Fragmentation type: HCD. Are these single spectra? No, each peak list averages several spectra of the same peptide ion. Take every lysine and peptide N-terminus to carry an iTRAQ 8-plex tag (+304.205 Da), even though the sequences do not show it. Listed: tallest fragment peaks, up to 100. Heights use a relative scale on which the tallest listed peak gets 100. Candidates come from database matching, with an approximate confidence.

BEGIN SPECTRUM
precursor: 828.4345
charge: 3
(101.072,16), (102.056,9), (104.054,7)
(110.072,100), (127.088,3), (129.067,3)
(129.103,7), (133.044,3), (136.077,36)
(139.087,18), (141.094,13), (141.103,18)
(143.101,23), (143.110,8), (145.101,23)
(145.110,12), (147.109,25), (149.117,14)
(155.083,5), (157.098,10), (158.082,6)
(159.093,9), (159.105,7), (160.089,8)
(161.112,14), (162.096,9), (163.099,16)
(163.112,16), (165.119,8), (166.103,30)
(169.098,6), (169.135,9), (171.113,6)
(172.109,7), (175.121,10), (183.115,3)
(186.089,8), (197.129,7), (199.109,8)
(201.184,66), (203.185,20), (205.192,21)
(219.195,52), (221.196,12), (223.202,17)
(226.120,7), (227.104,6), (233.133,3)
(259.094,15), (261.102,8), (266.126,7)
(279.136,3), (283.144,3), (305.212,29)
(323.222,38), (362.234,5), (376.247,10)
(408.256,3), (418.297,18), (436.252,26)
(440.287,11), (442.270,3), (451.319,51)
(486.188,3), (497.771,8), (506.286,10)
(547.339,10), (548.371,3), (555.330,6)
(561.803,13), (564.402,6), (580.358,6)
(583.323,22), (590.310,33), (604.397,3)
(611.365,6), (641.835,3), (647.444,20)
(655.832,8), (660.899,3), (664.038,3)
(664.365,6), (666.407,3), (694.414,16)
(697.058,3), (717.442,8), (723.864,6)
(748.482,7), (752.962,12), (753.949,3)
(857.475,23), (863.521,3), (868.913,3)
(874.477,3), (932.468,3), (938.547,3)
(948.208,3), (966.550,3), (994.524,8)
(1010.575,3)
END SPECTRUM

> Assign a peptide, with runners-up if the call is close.
LEFYHQGMYFDTPVK, 99%

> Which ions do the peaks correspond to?
451.319 y1, 647.444 y3, 748.482 y4, 863.521 y5, 1010.575 y6, 418.297 b1, 547.339 b2, 694.414 b3, 857.475 b4, 994.524 b5, 497.771 b5++, 561.803 b6++, 590.310 b7++, 655.832 b8++, 666.407 a3, 966.550 a5, 101.072 imm(Q), 102.056 imm(E), 104.054 imm(M), 110.072 imm(H), 136.077 imm(Y), 305.212 cleaved tag

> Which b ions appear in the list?
b1, b2, b3, b4, b5, b6, b7 and b8.

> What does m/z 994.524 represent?
m/z 994.524 is assigned as b5, that is, the first 5 residues (LEFYH), charge 1+.

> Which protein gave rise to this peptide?
Glucans biosynthesis protein G (mdoG, P33136), residues 80 to 94.

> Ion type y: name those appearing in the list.
y1, y3, y4, y5 and y6.